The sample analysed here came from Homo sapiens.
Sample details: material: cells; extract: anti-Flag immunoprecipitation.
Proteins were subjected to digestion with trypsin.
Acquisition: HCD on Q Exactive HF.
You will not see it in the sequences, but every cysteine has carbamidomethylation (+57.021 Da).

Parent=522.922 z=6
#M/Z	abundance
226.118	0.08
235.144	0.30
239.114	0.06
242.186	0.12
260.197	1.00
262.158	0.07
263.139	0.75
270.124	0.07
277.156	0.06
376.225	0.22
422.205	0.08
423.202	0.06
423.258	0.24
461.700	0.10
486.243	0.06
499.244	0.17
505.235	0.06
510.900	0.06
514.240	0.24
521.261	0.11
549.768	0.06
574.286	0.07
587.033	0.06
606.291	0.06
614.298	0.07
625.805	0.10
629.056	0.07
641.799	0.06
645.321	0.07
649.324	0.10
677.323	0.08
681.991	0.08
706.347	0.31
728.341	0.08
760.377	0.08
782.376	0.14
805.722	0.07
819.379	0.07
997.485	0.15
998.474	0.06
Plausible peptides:
* PTPSHTPAGAATPGRGDTPGHATPGHGGATSSAR [0.90]
Mods: none | Calculated monoisotopic mass: 3131.4881 Da | Bonds covered: 9 of 33 | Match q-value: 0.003 | Protein match: Splicing factor 3B subunit 1 (SF3B1, O75533) | Protein positions: 256-289 | Taxon: Homo sapiens | Cleavage: one end was not made by the enzyme | Residues whose order the peaks leave open: P1-P7, A8-T12, P13-G16, D17-A22, P24-G25, G28-A29, T30-R34
Assigned peaks: y8+ at 706.347; y11++ at 499.244; y11+ at 997.485; y5+ at 521.261; y7+ at 649.324; int PAG at 226.118; y22+++ at 681.991; y9++ at 422.205; y6-H2O+ at 574.286; y27+++ at 805.722; b16+++ at 486.243; y12++ at 549.768